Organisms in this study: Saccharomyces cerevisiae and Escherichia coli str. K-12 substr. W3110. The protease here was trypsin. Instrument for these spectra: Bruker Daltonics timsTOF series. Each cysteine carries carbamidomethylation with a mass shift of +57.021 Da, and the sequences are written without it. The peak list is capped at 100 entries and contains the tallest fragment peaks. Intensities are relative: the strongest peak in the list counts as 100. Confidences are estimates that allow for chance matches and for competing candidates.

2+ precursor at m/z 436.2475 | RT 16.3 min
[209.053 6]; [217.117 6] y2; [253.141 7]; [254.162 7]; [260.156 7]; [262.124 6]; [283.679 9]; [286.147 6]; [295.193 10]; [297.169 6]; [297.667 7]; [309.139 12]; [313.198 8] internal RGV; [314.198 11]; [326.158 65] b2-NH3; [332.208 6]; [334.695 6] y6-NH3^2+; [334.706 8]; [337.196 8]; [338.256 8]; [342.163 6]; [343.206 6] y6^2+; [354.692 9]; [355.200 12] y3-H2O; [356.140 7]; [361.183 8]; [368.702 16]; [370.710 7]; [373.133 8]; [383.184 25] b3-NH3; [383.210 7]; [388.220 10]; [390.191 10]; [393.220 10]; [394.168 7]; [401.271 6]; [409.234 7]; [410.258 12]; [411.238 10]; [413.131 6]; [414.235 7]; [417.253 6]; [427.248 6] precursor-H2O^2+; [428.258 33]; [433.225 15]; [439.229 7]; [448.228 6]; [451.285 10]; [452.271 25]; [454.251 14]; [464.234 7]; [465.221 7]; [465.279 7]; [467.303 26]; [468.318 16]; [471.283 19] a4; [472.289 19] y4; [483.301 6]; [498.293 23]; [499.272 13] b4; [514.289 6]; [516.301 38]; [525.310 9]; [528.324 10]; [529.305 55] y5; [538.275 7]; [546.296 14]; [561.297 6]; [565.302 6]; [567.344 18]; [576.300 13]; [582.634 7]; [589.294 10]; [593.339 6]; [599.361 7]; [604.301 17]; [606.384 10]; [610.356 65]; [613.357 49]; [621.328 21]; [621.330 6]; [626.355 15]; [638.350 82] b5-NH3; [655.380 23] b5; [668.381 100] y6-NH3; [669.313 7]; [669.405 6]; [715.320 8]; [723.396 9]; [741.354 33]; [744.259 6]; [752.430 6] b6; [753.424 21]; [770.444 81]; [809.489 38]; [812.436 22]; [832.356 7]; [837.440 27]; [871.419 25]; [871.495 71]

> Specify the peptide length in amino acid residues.
The peptide has 7 residues.

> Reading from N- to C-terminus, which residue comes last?
T = threonine.

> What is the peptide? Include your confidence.
WRGVRPT 99%

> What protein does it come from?
Large ribosomal subunit protein uL2 (rplB, P60424, Escherichia coli), residues 213 to 219.

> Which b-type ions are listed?
b4, b5 and b6.

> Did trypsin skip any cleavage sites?
The peptide has 1, after R2.